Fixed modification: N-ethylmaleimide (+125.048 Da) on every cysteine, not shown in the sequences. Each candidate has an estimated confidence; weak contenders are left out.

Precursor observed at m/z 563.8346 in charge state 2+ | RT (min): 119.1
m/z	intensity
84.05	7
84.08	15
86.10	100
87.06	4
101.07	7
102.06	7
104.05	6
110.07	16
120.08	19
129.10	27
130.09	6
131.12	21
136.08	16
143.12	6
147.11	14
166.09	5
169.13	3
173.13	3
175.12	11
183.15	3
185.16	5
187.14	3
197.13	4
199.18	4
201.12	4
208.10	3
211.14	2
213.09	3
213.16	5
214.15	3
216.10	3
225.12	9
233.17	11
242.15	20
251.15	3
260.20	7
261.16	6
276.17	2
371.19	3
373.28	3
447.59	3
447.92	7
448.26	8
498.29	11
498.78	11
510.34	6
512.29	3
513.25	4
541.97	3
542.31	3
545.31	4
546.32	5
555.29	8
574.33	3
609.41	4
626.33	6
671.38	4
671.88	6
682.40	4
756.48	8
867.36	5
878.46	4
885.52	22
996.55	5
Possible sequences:
1) LQEFVHILK (99%)
Elemental formula: C54H87N13O13 | Theoretical neutral mass: 1125.6546 Da | Explained intensity: 62% | Bonds covered: 7 of 8 | Protein: Fiery mountain, isoform D (fmt, M9PEH8) | Location: 334-342 | Species: Drosophila melanogaster | Observed mass: 1125.655 Da | Residues the ladder does not order: L1-Q2
Ion assignments: 84.05 -> imm. E-18, 84.08 -> imm. K-17, 86.10 -> imm. L/I, 101.07 -> imm. Q, 102.06 -> imm. E, 110.07 -> imm. H, 120.08 -> imm. F, 129.10 -> y1-18, 130.09 -> y1-17, 147.11 -> y1, 214.15 -> a2, 225.12 -> b2-17, 242.15 -> b2, 251.15 -> internal-HI, 260.20 -> y2, 371.19 -> b3, 373.28 -> y3, 498.29 -> y8-18^2+, 498.78 -> y8-17^2+, 510.34 -> y4, 513.25 -> internal-EFVH, 609.41 -> y5, 756.48 -> y6, 885.52 -> y7, 996.55 -> y8-17

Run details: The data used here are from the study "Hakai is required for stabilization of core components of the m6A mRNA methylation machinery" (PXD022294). Material from Drosophila melanogaster was analysed. Recorded for this sample: strain: S2R+; material: cells; genotype: control knockdown (lacZ dsRNA). The sample was digested using trypsin. The peptide ions were fragmented by HCD; the mass spectrometer was Q Exactive Plus.